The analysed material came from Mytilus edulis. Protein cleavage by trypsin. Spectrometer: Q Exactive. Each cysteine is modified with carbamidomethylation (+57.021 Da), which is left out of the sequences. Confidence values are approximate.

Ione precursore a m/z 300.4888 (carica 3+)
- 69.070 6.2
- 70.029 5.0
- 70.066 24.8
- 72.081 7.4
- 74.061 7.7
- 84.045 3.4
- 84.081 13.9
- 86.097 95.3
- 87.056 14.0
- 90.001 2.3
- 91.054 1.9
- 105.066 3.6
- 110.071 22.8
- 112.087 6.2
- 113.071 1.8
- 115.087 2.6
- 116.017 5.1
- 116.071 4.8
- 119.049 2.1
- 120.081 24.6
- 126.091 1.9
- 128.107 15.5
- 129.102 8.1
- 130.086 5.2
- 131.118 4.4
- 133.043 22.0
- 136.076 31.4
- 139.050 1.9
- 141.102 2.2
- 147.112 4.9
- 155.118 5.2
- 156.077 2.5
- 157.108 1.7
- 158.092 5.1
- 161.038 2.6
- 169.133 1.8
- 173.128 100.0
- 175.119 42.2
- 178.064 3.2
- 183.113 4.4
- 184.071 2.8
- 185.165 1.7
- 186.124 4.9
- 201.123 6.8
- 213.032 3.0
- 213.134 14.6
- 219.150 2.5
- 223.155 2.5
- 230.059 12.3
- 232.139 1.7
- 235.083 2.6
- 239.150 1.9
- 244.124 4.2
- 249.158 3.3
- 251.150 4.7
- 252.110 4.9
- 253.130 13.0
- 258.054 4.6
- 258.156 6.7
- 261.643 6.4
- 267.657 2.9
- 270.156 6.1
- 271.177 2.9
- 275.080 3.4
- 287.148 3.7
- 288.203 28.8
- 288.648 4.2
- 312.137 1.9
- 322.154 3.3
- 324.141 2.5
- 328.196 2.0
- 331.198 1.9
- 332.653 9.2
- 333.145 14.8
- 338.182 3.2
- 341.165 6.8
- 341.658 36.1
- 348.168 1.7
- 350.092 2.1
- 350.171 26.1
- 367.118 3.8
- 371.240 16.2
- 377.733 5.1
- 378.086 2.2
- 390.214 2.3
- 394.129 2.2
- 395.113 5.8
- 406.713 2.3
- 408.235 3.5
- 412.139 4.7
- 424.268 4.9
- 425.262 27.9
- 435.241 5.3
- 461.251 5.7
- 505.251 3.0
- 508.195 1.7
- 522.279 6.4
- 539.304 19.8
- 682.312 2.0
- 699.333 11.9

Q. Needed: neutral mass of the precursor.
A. It comes to 898.445 Da, via (m/z − 1.00728) × 3.

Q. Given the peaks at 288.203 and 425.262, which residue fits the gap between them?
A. The distance between the peaks is 137.059, which fits the residue mass of histidine (H), 137.059.

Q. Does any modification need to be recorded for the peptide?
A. No modification to report.

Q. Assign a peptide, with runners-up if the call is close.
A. SICNHLR
Confidence: very high

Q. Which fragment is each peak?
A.
- y1 +R, 175.12
- y2 +L, 288.20
- y3 +H, 425.26
- y3++, 213.13
- y4 +N, 539.30
- y4++, 270.16
- y5 +C, 699.33
- y5++, 350.17
- y6++ +I, 406.71
- b2 +SI, 201.12
- y1-H2O, 157.11
- y1-NH3, 158.09
- y2-NH3, 271.18
- y3-NH3, 408.24
- y4-NH3, 522.28
- y4-NH3++, 261.64
- y5-NH3, 682.31
- y5-NH3++, 341.66
- b2-H2O, 183.11
- a2, 173.13
- int HL-CO, 223.16
- int HL, 251.15
- int NH, 252.11
- int CN, 275.08
- int CNH, 412.14
- Imm-L/I, 86.10
- Imm-N, 87.06
- Imm-H, 110.07
- Imm-R-NH3, 112.09
- Imm-C(cam), 133.04